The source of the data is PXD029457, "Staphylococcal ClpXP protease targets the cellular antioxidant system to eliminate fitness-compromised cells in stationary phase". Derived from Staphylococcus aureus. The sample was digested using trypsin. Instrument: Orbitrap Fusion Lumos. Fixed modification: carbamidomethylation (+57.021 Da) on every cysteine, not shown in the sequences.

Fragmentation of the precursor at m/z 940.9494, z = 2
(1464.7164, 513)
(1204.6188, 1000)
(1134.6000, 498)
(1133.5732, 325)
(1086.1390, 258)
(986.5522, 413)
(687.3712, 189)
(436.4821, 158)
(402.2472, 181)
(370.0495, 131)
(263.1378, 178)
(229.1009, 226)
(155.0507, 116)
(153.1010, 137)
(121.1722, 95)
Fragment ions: y6 = 687.3712, y9 = 1133.5732, y10 = 1204.6188, y12 = 1464.7164, int PM = 229.1009
Best match: STPMMEAFK[Acetyl]EADNVLR [35%]; anything else [65%]